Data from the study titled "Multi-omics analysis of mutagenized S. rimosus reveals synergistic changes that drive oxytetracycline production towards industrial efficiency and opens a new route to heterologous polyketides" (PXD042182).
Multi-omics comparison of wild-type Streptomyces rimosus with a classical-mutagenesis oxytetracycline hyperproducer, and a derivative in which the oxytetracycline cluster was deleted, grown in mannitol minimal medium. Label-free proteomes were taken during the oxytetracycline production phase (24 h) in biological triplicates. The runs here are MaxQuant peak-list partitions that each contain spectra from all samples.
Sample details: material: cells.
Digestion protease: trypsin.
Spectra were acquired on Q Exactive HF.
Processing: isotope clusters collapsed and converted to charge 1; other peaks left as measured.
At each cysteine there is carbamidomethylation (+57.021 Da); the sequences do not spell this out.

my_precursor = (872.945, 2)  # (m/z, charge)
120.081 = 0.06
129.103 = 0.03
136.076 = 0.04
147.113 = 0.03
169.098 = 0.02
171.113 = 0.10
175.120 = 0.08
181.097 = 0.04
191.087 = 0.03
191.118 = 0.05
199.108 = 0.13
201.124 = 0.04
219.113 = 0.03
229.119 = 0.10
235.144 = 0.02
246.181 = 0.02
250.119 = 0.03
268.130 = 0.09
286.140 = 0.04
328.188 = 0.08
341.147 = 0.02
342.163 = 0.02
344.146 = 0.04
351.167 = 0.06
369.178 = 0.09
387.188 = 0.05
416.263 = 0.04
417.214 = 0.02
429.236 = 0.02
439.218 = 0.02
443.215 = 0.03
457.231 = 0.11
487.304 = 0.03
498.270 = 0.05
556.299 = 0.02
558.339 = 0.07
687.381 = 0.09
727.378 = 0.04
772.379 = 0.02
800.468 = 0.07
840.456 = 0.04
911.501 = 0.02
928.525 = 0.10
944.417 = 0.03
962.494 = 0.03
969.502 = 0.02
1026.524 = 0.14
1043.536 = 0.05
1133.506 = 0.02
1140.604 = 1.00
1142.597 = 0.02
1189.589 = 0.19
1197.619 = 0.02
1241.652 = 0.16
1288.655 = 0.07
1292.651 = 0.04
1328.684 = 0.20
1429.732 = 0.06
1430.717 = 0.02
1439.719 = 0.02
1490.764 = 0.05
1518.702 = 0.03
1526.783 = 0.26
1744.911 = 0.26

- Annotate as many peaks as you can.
  175.120 (y1 +R), 416.263 (y4 +GAL), 487.304 (y5 +A), 558.339 (y6 +A), 687.381 (y7 +E), 800.468 (y8 +L), 928.525 (y9 +Q), 1140.604 (y11 +PD), 1241.652 (y12 +T), 1328.684 (y13 +S), 1429.732 (y14 +T), 1526.783 (y15 +P), 219.113 (b2 +FA), 417.214 (b4 +PT), 911.501 (y9-NH3), 1026.524 (y10-NH3), 191.118 (a2), 169.098 (internal AP), 171.113 (internal PT-CO), 181.097 (internal PT-H2O), 199.108 (internal PT), 268.130 (internal PTS-H2O), 286.140 (internal PTS), 341.147 (internal PDQ), 387.188 (internal PTST), 120.081 (Imm-F)

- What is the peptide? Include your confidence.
  * FAPTSTPDQLEAAGALR, 99%

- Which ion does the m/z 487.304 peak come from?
  The ion y5 accounts for m/z 487.304: the last 5 residues (AGALR), charge 1+.

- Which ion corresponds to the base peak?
  The m/z 1140.604 peak is y11, meaning the last 11 residues (PDQLEAAGALR), charge 1+.

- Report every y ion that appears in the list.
  y1, y4, y5, y6, y7, y8, y9, y11, y12, y13, y14 and y15.